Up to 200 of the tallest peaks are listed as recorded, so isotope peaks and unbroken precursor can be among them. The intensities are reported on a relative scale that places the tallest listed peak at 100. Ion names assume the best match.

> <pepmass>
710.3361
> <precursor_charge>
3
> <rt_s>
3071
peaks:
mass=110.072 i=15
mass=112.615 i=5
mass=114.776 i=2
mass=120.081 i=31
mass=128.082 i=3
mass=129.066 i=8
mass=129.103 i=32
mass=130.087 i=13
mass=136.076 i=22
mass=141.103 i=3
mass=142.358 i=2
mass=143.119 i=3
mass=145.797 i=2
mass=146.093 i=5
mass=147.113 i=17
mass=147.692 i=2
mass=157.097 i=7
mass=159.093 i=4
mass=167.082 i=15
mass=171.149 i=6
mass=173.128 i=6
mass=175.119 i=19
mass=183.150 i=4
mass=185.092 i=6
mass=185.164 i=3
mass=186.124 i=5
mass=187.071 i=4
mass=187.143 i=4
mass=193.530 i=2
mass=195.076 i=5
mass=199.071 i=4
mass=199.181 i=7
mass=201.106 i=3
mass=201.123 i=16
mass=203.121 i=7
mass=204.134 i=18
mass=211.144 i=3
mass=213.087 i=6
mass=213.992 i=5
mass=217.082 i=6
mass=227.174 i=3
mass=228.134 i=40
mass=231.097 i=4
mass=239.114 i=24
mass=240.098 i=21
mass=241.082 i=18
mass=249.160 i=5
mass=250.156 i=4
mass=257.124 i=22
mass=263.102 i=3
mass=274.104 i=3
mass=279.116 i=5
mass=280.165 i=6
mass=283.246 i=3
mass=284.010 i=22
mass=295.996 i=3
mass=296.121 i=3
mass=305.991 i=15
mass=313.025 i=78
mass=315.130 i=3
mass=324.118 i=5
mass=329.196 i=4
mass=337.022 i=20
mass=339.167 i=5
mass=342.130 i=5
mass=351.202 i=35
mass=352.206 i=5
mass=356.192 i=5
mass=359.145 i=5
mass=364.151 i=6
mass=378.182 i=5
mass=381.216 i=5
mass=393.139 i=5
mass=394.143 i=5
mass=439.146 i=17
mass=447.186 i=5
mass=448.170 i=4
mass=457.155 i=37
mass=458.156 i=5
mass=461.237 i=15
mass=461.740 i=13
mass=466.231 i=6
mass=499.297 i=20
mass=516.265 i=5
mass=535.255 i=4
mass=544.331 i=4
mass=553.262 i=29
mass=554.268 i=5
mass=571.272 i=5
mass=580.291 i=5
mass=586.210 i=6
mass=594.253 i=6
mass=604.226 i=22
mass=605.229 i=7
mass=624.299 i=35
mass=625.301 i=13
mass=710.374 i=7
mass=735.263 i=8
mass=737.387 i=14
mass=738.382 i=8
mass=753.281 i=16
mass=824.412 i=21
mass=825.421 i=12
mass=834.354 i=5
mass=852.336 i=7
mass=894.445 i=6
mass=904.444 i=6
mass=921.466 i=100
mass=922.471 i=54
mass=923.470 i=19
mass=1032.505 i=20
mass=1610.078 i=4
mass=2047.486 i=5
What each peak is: 147.113 -> y1+, 204.134 -> y2+, 351.202 -> y3+, 466.231 -> y4+, 553.262 -> y5+, 624.299 -> y6+, 737.387 -> y7+, 824.412 -> y8+, 921.466 -> y9+, 461.237 -> y9++, 753.281 -> b6+, 852.336 -> b7+, 129.103 -> y1-H2O+, 130.087 -> y1-NH3+, 186.124 -> y2-H2O+, 535.255 -> y5-H2O+, 904.444 -> y9-NH3+, 1032.505 -> y10-NH3+, 516.265 -> y10-H2O++, 580.291 -> y11-H2O++, 241.082 -> b2-H2O+, 342.130 -> b3-H2O+, 457.155 -> b4-H2O+, 604.226 -> b5-H2O+, 735.263 -> b6-H2O+, 231.097 -> a2+, 157.097 -> int. PS-CO, 167.082 -> int. PS-H2O, 173.128 -> int. SL-CO, 185.092 -> int. PS, 199.071 -> int. TD-H2O, 201.123 -> int. SL, 217.082 -> int. TD, 228.134 -> int. VQ, 257.124 -> int. QQ, 263.102 -> int. DF, 274.104 -> int. ASD, 279.116 -> int. FM, 356.192 -> int. VQQ, 364.151 -> int. TDF, 378.182 -> int. FMV, 394.143 -> int. DFM, 571.272 -> int. PSLASD, 120.081 -> F immonium, 352.206 -> y3+ 13C, 458.156 -> b4-H2O+ 13C, 461.740 -> y9++ 13C, 554.268 -> y5+ 13C, 605.229 -> b5-H2O+ 13C, 625.301 -> y6+ 13C, 825.421 -> y8+ 13C, 922.471 -> y9+ 13C, 923.470 -> y9+ 13C2
Match: EETDFMVVQQPSLASDFGK as its M+1 isotope
Chance of being right: 90%
Could also be: none close
Theoretical neutral mass: 2126.9830 Da | Taxon: Homo sapiens

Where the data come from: This sample is of Homo sapiens origin. Peptides were produced with trypsin as the protease. These are HCD spectra.